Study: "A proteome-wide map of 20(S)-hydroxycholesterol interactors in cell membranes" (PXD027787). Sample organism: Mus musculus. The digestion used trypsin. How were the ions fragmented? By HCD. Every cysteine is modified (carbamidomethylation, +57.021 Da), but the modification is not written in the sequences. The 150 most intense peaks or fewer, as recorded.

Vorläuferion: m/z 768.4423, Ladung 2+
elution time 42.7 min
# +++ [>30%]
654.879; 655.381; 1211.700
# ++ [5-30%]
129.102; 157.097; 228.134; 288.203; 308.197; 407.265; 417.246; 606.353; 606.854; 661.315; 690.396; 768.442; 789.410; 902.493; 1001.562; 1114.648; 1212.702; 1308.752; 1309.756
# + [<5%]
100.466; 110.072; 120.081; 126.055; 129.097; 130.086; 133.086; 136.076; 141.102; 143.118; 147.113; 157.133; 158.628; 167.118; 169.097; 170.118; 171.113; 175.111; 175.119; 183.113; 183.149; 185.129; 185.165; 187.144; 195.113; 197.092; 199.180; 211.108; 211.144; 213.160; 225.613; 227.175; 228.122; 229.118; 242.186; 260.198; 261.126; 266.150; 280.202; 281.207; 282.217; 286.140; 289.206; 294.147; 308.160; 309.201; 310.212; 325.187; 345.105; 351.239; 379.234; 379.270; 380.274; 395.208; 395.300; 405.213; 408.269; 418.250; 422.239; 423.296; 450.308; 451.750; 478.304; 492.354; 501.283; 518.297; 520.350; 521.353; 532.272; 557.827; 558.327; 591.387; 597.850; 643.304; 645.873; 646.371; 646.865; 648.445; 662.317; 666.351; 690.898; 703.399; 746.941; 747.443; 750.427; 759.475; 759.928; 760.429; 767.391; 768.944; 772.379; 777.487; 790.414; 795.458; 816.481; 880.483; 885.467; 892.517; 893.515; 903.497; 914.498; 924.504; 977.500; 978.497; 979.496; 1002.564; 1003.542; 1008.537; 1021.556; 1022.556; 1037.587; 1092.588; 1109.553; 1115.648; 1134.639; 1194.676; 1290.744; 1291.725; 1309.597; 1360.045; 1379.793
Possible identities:
1) (+43.01)-LAPPLVIKEDEIR [0.90]
Modifications: carbamylation on the N-terminus | Precursor error: -1.2 ppm | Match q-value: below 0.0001
Peak assignments: [(129.102, "a1"), (141.102, "internal AP-CO"), (157.097, "b1"), (167.118, "internal PP-CO"), (169.097, "internal AP"), (175.119, "y1"), (183.149, "internal PL-CO"), (185.165, "internal LV-CO"), (195.113, "internal PP"), (211.144, "internal PL"), (213.160, "internal LV"), (228.134, "b2"), (242.186, "internal IK"), (266.150, "internal APP"), (288.203, "y2"), (289.206, "y2 iso1"), (308.197, "internal PPL"), (309.201, "internal PPL iso1"), (310.212, "internal PLV"), (325.187, "b3"), (379.234, "internal APPL"), (395.208, "y6^2+"), (407.265, "internal PPLV"), (408.269, "internal PPLV iso1"), (417.246, "y3"), (418.250, "y3 iso1"), (422.239, "b4"), (423.296, "internal PLVI"), (451.750, "y7^2+"), (501.283, "y8^2+"), (520.350, "internal PPLVI"), (521.353, "internal PPLVI iso1"), (532.272, "y4"), (557.827, "y9^2+"), (558.327, "y9^2+ iso1"), (606.353, "y10^2+"), (606.854, "y10^2+ iso1"), (643.304, "y5-H2O"), (645.873, "y11-H2O^2+"), (646.371, "y11-H2O^2+ iso1"), (648.445, "internal PPLVIK"), (654.879, "y11^2+"), (655.381, "y11^2+ iso1"), (661.315, "y5"), (662.317, "y5 iso1"), (690.396, "y12^2+"), (690.898, "y12^2+ iso1"), (759.928, "p-NH3^2+"), (760.429, "p-NH3^2+ iso1"), (768.442, "p^2+"), (768.944, "p^2+ iso1"), (772.379, "y6-NH3"), (789.410, "y6"), (790.414, "y6 iso1"), (885.467, "y7-NH3"), (902.493, "y7"), (903.497, "y7 iso1"), (1001.562, "y8"), (1002.564, "y8 iso1"), (1114.648, "y9"), (1115.648, "y9 iso1"), (1194.676, "y10-NH3"), (1211.700, "y10"), (1212.702, "y10 iso1"), (1290.744, "y11-H2O"), (1291.725, "y11-NH3"), (1308.752, "y11"), (1309.756, "y11 iso1"), (1379.793, "y12")]